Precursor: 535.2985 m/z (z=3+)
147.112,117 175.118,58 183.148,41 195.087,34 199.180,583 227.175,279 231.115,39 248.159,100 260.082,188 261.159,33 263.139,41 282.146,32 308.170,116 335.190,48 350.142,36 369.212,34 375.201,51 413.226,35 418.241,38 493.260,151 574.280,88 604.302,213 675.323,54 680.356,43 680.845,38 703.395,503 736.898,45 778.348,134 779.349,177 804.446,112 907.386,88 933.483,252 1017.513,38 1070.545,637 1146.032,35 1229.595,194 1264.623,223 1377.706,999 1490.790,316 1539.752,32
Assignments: {"y1+": 147.112, "y2+": 248.159, "y3+": 335.190, "y5+": 493.260, "y7+": 703.395, "y8+": 804.446, "y9+": 933.483, "y10+": 1070.545, "y11++": 604.302, "y12+": 1264.623, "y13+": 1377.706, "y14+": 1490.790, "b2+": 227.175, "y13-H2O++": 680.356, "y13-NH3++": 680.845, "y14-H2O++": 736.898, "a2+": 199.180, "GH internal": 195.087, "IGH internal": 308.170, "PLSA internal": 369.212}
First choice: LLIGHHETPLSASTK
Probability: 99%
Mods: none
Elemental formula: C71H118N20O22
Monoisotopic mass: 1602.8730 Da
Precursor error: +0.4 ppm
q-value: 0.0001
Source protein: Serine/threonine-protein kinase/endoribonuclease IRE1 (ERN1, O75460)
Residues: 360-374
Stretches of unproven order: P9-L10, S11-A12

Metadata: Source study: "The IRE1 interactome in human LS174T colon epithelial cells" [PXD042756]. The sample originates from Homo sapiens. The sample: strain: LS174T; material: colon epithelial cell line. Protein cleavage by trypsin. Instrument = Q Exactive. Fragments with a clear isotope pattern were recalculated as singly charged ions.